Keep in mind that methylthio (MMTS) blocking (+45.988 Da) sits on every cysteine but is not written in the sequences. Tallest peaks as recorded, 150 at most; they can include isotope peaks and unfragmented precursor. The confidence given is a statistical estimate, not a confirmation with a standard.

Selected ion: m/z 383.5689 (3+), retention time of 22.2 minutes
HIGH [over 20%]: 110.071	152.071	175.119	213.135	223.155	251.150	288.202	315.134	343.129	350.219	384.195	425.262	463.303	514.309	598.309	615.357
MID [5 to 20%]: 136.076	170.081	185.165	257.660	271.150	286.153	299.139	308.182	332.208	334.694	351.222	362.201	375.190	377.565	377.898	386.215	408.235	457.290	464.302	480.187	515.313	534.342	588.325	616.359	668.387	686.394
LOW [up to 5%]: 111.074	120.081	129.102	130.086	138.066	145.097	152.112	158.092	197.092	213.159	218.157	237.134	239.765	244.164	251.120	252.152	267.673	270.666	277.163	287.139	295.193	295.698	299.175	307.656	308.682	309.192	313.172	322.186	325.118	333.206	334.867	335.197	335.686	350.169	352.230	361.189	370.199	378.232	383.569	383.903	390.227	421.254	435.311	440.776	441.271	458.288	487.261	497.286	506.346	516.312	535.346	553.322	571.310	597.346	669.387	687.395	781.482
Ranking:
1) HIVIATGGRPK, 0.99
Modifications: none
Precursor error: +2.0 ppm
Matched intensity: 46%
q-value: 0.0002
Observed mass: 1147.685 Da
Assigned peaks: 244.164 y2; 457.290 y4; 514.309 y5; 257.660 y5++; 615.357 y6; 308.182 y6++; 686.394 y7; 251.150 b2; 350.219 b3; 463.303 b4; 534.342 b5; 267.673 b5++; 129.102 y1-H2O; 130.086 y1-NH3; 497.286 y5-NH3; 597.346 y6-H2O; 299.175 y6-H2O++; 668.387 y7-H2O; 334.694 y7-H2O++; 440.776 y9-H2O++; 332.208 b3-H2O; 309.192 b6-H2O++; 223.155 a2; 506.346 a5; 377.565 p-H2O+++; 383.569 p+++; 185.165 internal-IV-CO; 213.159 internal-IV; 271.150 internal-GGR; 110.071 immonium H; 111.074 immonium H M+1; 252.152 b2 M+1; 308.682 y6++ M+1; 335.197 y7-H2O++ M+1; 351.222 b3 M+1; 377.898 p-H2O+++ M+1; 378.232 p-H2O+++ M+2; 383.903 p+++ M+1; 464.302 b4 M+1; 515.313 y5 M+1; 516.312 y5 M+2; 535.346 b5 M+1; 616.359 y6 M+1; 669.387 y7-H2O M+1; 687.395 y7 M+1

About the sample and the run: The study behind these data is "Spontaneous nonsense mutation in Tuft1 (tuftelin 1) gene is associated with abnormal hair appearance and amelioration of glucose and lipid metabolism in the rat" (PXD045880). Sample origin: Rattus norvegicus. Digested with trypsin. Run on Orbitrap Exploris 480, fragmented with HCD.